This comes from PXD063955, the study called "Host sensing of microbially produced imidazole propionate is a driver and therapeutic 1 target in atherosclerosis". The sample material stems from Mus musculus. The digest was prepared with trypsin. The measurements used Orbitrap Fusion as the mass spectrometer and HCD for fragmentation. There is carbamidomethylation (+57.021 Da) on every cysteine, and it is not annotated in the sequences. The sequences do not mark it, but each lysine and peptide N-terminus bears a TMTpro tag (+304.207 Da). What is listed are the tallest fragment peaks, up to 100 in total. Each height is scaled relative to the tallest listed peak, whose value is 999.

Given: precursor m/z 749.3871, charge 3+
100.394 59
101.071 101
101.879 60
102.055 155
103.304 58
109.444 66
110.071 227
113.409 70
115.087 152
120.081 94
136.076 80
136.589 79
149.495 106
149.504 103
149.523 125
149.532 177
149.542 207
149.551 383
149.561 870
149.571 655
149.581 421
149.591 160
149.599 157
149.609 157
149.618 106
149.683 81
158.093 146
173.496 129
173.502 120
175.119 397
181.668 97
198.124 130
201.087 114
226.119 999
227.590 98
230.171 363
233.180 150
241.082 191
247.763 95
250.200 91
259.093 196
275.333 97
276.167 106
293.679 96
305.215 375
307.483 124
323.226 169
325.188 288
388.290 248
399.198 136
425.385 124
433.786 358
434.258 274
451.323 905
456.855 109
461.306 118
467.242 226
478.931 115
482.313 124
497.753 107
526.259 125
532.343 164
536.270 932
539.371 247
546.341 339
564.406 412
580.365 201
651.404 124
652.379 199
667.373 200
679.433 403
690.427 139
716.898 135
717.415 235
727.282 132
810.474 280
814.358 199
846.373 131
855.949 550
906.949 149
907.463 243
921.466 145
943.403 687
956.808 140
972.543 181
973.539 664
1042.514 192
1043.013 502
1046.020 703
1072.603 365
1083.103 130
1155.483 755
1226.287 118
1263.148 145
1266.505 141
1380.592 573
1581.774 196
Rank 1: EKPQPDEYDMMVR [secure]
Chemical formula: C85[13C]14H158N20[15N]4O30S2; Monoisotopic mass: 2245.1368 Da; Mass error: +1.2 ppm; Matched intensity: 29%; Protein match: Nucleolar protein 14 (Nop14, Q8R3N1); Protein's organism: Mus musculus; Stretches of unproven order: P5-D6, Y8-D9, M11-V12
Ions assigned: 101.07 = imm Q | 102.06 = imm E | 136.08 = imm Y | 158.09 = y1-NH3 | 175.12 = y1 | 305.22 = cleaved tag | 433.79 = b2++ | 434.26 = b1 | 482.31 = b3++ | 536.27 = y4 | 546.34 = b4++ | 652.38 = b6++ | 716.90 = b7++ | 814.36 = y6 | 855.95 = b9++ | 906.95 = y12++ | 921.47 = b10++ | 943.40 = y7 | 1155.48 = y9 | 1266.51 = y10-NH3 | 1380.59 = y11